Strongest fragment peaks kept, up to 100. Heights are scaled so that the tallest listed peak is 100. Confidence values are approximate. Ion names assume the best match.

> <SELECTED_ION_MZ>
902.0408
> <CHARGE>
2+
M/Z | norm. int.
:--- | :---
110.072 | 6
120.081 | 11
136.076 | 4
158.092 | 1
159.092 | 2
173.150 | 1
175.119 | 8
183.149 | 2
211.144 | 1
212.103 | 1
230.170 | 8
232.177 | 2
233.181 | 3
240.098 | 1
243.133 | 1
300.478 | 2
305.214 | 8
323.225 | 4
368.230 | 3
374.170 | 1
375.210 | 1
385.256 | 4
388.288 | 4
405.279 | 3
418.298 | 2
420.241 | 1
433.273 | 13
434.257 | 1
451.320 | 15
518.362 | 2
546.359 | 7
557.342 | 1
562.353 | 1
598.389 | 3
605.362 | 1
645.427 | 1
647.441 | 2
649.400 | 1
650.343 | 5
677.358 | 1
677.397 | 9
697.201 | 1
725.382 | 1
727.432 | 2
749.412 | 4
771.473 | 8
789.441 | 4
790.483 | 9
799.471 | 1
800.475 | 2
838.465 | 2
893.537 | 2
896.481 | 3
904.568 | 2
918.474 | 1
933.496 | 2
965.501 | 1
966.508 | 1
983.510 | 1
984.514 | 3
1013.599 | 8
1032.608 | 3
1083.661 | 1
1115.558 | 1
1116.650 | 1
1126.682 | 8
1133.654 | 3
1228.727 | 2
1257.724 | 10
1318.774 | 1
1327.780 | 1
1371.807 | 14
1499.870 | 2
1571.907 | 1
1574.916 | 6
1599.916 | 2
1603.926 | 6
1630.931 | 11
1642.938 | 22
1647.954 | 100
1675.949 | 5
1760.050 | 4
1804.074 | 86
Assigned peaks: y1 175.12, y3 385.26, y5 557.34, y7 771.47, y9 1013.60, y10 1126.68, y11 1257.72, b1 433.27, b2 546.36, b3 677.40, b4 790.48, b6 1032.61, b7 1133.65, y1-17 158.09, y3-17 368.23, b8-18 1228.73, a1 405.28, a2 518.36, a3 649.40, whole tag 305.21
Suggested sequence: (tmtpro)-QLMILETIATPLR (99%)
Modifications: a TMTpro tag on the N-terminus
Bonds covered: 9 of 12
Protein: Leucine-rich repeat and WD repeat-containing protein 1 (LRWD1, A0A9F2QAD9)
Taxon: Python bivittatus
Measured neutral mass: 1802.067 Da
Order taken from the database: L5-E6, A9-T10, P11-L12

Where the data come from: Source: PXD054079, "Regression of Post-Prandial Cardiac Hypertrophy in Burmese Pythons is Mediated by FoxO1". Sample: Python bivittatus. Conditions of this sample: material: heart ventricle tissue; mixed: pooled feeding timepoints (TMT multiplex). Cleavage enzyme: trypsin. Acquisition instrument: Q Exactive HF-X. The peak lists were processed by MaxQuant, which moves fragments of known charge to their 1+ m/z.